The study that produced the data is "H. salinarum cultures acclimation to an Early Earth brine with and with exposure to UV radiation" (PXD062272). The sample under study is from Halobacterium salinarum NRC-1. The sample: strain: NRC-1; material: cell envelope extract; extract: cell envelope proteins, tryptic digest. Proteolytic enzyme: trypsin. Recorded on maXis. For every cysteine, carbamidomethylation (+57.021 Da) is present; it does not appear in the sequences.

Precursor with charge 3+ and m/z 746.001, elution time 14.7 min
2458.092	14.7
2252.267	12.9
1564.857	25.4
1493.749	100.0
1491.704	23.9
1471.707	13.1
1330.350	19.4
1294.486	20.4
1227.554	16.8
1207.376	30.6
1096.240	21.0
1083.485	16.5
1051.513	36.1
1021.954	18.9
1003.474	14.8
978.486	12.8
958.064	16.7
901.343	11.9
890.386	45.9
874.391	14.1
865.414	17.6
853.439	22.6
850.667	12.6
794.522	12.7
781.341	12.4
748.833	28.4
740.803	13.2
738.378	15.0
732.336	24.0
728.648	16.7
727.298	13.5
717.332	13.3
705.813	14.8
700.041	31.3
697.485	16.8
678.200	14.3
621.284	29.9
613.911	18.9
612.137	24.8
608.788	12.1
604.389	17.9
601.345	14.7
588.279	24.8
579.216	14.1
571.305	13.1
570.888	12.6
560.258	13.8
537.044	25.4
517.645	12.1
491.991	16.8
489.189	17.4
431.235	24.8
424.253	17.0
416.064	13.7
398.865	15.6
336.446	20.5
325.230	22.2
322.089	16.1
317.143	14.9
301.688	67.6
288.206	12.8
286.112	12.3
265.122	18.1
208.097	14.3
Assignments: {"431.24": "y_3 +QQR", "732.34": "y_6 +DAD", "890.39": "y_8 +SA", "1003.47": "y_9 +I", "781.34": "y_14^2", "874.39": "y_16^2 +VS", "489.19": "b_5", "265.12": "y_4-17^2", "865.41": "y_16-18^2"}
Candidate: SASDQVSESVQDISADADQQR (fairly confident, 90%)
PTMs: none
Explained intensity: 15%
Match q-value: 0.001
Species: Halobacterium salinarum
Observed mass: 2234.981 Da
Order not shown by the fragments: S1-Q5, V6-S7, E8-D12, S14-A15, D16-D18, Q19-R21